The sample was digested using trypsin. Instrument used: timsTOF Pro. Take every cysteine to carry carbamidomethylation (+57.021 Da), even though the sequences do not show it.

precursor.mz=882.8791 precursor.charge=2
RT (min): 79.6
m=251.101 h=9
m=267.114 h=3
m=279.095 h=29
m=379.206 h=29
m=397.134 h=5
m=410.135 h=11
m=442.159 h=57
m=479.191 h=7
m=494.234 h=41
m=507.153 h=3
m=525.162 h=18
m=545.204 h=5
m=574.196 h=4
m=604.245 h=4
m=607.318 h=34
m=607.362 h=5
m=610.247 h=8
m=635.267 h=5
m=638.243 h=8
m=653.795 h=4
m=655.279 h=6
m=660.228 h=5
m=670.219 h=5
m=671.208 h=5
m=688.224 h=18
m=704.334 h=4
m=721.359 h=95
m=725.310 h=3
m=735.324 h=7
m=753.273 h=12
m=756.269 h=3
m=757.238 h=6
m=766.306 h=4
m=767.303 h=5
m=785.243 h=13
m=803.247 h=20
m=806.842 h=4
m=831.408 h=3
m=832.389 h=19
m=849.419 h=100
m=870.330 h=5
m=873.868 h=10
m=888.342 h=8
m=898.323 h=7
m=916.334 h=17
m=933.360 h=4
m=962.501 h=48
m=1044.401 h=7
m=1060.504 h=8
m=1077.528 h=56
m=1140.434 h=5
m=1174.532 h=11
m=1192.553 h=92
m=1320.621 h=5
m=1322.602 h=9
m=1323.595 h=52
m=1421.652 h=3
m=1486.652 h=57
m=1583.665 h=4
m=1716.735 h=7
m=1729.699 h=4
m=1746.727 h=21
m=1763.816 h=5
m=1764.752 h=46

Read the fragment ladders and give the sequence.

Since the precursor at m/z 882.8791 has charge 2+, its neutral mass is 1763.744 Da.

In the y series, reading runs from the C-terminus and begins at water plus a proton (19.018):
y? 379.206: +360.188 = residues not identified by this step
y? 494.234: +115.028 = D
y? 607.318: +113.084 = L/I
y? 721.359: +114.041 = N
y? 849.419: +128.060 = Q
y? 962.501: +113.082 = L/I
y? 1077.528: +115.027 = D
y? 1192.553: +115.025 = D
y? 1323.595: +131.042 = M
y? 1486.652: +163.057 = Y
Delta mass, final y ion to intact peptide (MH+): 278.10 = a gap, perhaps D + Y, or F + M

The b ions, taken from the N-terminus, build up from a proton (1.007):
b2 279.095: +278.088 = a gap, perhaps D + Y, or M + M(+15.99)
b3 442.159: +163.064 = Y
b5 688.224: +246.065 = a gap, perhaps D + M
b6 803.247: +115.023 = D
b7 916.334: +113.087 = L/I
b8 1044.401: +128.067 = Q

Combined: [gap 278.088]YMDDLQNLD[gap 360.188]. These steps give only the mass of each gap. Mass does not tell L from I, so L stands for either.

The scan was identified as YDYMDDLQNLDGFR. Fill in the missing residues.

YD accounts for the 278.088 gap (calc. 278.090).
GFR accounts for the 360.188 gap (calc. 360.191).
Its calculated mass is 1763.746 Da, and the precursor gives 1763.744.

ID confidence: 99%
Explained peaks:
- a2, 251.101
- b2, 279.095
- y3, 379.206
- int DYM, 410.135
- b3, 442.159
- y4, 494.234
- int DYMD, 525.162
- y5, 607.318
- a5, 660.228
- b5-H2O, 670.219
- b5, 688.224
- y6-NH3, 704.334
- y6, 721.359
- y12-NH3(2+), 735.324
- b6-H2O, 785.243
- b6, 803.247
- y7-H2O, 831.408
- y7-NH3, 832.389
- y7, 849.419
- p-H2O(2+), 873.868
- a7, 888.342
- b7-H2O, 898.323
- b7, 916.334
- y8, 962.501
- b8, 1044.401
- y9-NH3, 1060.504
- y9, 1077.528
- b9-H2O, 1140.434
- y10-H2O, 1174.532
- y10, 1192.553
- y11, 1323.595
- y12, 1486.652
- y13-H2O, 1583.665
- p, 1764.752